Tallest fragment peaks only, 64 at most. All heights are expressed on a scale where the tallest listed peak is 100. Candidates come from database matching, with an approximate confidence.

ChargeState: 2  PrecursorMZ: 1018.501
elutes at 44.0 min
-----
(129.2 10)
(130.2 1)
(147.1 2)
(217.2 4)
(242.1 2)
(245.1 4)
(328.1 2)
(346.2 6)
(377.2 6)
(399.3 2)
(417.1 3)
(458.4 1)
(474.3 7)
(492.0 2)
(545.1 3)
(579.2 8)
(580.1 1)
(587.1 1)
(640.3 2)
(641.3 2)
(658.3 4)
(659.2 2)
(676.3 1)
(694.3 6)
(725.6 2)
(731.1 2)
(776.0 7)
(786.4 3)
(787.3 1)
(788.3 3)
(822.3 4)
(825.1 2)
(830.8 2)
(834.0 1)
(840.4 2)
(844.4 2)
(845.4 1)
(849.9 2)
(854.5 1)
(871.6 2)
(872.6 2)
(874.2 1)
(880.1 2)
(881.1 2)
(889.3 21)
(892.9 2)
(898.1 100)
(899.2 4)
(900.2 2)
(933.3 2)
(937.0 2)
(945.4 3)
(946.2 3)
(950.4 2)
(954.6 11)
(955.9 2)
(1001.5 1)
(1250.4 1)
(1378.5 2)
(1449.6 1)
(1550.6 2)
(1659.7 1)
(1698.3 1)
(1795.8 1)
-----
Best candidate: KLPFTAGANGEQKDSDTEK
Assignment confidence: firm
Modified residues: none | Theoretical neutral mass: 2034.9858 Da | Intensity explained: 69% | Cleavages seen: 11 of 18 | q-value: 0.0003 | Measured neutral mass: 2034.987 Da
Fragment matches:
- y17++, 898.1
- y17-H2O++ or y17-NH3++, 889.3
- y18++, 954.6
- y1-H2O+, 129.2
- y5+, 579.2
- y15++, 776.0
- y4-H2O+, 474.3
- y3+, 377.2
- y6+, 694.3
- y7+, 822.3
- b6+, 658.3
- b8+, 786.4
- b2+, 242.1
- y8+, 950.4
- y1+, 147.1
- b6-NH3+, 641.3
- b6+ isotope, 659.2
- b16+, 1659.7
- b8+ isotope, 787.3
- y5+ isotope, 580.1

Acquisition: The sample was digested using trypsin. The peptide ions were fragmented by HCD. Expect fragment mass errors of up to 0.5 m/z.